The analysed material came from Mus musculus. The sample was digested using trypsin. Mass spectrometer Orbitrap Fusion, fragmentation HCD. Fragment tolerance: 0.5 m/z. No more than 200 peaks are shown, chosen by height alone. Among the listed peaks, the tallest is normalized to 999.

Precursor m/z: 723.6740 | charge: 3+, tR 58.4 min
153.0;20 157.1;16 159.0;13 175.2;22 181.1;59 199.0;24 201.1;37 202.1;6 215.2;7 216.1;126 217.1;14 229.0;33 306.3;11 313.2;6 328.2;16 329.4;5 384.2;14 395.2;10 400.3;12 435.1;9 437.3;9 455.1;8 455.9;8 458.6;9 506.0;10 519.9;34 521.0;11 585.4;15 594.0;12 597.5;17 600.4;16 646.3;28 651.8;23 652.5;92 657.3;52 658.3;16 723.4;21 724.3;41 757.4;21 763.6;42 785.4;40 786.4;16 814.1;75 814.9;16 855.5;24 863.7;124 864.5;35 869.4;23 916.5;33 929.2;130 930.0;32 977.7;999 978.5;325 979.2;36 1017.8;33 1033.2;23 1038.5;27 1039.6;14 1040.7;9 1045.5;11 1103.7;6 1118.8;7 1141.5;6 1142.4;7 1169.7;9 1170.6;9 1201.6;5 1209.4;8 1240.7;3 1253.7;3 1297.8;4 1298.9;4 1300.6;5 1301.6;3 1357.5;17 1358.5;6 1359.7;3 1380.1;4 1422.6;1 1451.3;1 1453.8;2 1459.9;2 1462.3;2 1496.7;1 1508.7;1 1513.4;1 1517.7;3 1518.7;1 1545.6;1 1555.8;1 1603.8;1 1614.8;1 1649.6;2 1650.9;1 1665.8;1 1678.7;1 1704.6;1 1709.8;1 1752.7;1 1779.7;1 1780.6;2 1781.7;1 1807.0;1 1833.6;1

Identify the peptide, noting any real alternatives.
{"SQPMVLRGPSAEMQGYMMR": 0.99}

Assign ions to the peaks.
ion	m/z
y1+	175.2
b2-NH3+	199.0
b2+	216.1
y5+	657.3
y5+ isotope	658.3
y14++	814.1
y15++	863.7
b8+	869.4
y7+	916.5
y16++	929.2
y17++	977.7

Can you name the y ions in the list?
y1, y5, y7, y14, y15, y16 and y17.

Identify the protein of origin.
Ras/Rap GTPase-activating protein SynGAP (Syngap1, F6SEU4), residues 743 to 761.

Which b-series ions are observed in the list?
b2 and b8.